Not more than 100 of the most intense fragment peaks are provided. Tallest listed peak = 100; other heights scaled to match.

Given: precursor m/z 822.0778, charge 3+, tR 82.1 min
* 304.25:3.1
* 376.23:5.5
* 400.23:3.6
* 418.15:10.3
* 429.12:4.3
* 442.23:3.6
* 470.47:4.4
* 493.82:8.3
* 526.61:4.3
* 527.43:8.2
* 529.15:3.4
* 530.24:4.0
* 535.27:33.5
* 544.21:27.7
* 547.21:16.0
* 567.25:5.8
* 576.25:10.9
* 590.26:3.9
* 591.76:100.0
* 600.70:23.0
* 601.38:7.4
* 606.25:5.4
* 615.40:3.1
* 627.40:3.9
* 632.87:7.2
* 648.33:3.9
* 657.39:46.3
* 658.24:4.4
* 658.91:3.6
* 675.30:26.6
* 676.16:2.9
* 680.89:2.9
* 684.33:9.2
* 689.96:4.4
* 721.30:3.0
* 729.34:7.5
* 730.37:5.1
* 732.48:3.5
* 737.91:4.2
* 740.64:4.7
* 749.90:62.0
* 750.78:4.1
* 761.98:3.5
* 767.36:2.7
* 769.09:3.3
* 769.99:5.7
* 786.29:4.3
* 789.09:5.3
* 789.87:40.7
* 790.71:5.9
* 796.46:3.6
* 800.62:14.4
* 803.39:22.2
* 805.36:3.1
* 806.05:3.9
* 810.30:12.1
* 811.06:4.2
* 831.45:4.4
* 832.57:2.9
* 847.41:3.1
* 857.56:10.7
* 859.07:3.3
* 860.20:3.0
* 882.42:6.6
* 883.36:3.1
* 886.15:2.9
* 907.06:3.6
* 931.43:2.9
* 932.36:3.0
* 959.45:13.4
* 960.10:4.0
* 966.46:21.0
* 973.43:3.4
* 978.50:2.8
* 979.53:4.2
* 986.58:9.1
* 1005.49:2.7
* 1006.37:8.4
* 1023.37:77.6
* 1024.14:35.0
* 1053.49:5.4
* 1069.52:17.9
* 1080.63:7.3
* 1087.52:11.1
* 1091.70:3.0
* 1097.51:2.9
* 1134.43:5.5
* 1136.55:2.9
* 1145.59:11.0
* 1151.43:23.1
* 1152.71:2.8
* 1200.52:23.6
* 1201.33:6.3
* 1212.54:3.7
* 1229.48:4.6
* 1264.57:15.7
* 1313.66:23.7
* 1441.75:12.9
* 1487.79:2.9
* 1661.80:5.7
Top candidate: (+229.16)-EIQEQETLLQGYQQENER
Conf.: very strong
Mods: a TMT 6/10/11-plex tag on the N-terminus
Molecular formula: C101[13C]4H167N28[15N]O39
Intensity explained: 56%
Backbone bonds with an ion: 15 of 17
Protein match: Centrosomal protein of 162 kDa (CEP162, Q5TB80)
Residues: 709-726
Species: Homo sapiens
Measured neutral mass: 2463.212 Da
Stretches of unproven order: I2-E4
Ion assignments:
- y2, 304.25
- y3, 418.15
- y4, 547.21
- y5, 675.30
- y6, 803.39
- y7, 966.46
- y8, 1023.37
- y9, 1151.43
- y9^2, 576.25
- y10, 1264.57
- y10^2, 632.87
- y17^2, 1053.49
- b4, 729.34
- b5, 857.56
- b6, 986.58
- b6^2, 493.82
- b7, 1087.52
- b7^2, 544.21
- b8, 1200.52
- b8^2, 600.70
- b9, 1313.66
- b9^2, 657.39
- b10, 1441.75
- b11^2, 749.90
- b12, 1661.80
- b12^2, 831.45
- b14^2, 959.45
- b17^2, 1145.59
- y3-H2O, 400.23
- y4-NH3, 530.24
- y6-NH3, 786.29
- y8-H2O, 1005.49
- y8-NH3, 1006.37
- y9-NH3, 1134.43
- b7-H2O, 1069.52
- y5 iso1, 676.16
- b8 iso1, 1201.33

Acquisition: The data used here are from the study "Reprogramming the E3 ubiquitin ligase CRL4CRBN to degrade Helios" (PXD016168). Sampled organism(s): Homo sapiens. Sample conditions: run type: fraction series; strain: Jurkat; material: cells; health: T-cell acute lymphoblastic leukemia cell line; time: 4 hours; tmt channels: vehicle (DMSO) x3, ALV1 1 µM, ALV2 1 µM; fraction: 4. Proteins were digested with trypsin. Instrument: Orbitrap Fusion Lumos, CID. Expect fragment mass errors of up to 0.5 m/z.